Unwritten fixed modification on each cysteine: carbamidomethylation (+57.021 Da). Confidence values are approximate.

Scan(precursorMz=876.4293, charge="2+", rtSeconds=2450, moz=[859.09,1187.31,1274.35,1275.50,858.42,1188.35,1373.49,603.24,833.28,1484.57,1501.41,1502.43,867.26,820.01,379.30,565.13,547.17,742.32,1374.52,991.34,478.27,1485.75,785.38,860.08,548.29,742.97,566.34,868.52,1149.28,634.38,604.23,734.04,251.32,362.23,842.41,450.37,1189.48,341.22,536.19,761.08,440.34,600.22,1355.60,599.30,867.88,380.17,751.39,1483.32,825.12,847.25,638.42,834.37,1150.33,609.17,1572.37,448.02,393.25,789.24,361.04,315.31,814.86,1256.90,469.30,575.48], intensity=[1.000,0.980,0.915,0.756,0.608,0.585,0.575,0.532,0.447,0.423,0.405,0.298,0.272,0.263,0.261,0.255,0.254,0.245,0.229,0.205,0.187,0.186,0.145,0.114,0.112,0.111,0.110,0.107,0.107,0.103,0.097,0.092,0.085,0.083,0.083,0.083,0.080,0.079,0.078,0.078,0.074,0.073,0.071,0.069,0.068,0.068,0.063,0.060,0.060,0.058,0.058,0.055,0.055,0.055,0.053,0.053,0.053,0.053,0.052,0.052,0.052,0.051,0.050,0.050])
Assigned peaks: y10 (1187.31), y11 (1274.35), y11+i (1275.50), b8-H2O (858.42), y10+i (1188.35), y12 (1373.49), y4 (603.24), y13-NH3 (1484.57), y13 (1501.41), y13+i (1502.43), precursor-H2O(2+) (867.26), y14(2+) (820.01), b3 (379.30), b5 (565.13), b5-H2O (547.17), y13-H2O(2+) (742.32), y12+i (1374.52), y8 (991.34), b4 (478.27), y13-NH3+i (1485.75), b5-H2O+i (548.29), b11 (1149.28), a6 (634.38), y4+i (604.23), b3-NH3 (362.23), y2 (341.22), y3 (440.34), y12-H2O (1355.60), b3+i (380.17), y13(2+) (751.39), b11+i (1150.33), y6 (789.24), b3-H2O (361.04)
Shortlist:
* LHQVSPVDSGEYVCR(+6.02)	0.99
PTMs: a heavy SILAC label on R15
Elemental formula: C68[13C]6H116N22O25S
Calculated mass: 1750.8404 Da
Cleavages seen: 10 of 14
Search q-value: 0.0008
Species: Mus musculus

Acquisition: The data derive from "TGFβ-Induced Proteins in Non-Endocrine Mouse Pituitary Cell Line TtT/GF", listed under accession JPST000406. Origin (species): Mus musculus. Sample details: strain: TtT/GF; material: cultured cells; silac mix: vehicle (light) and TGFβ (heavy); fraction: fraction 8. The digesting enzyme was trypsin. Tandem mass spectra were obtained on LTQ Orbitrap. Fragment m/z values are accurate only to about 0.5.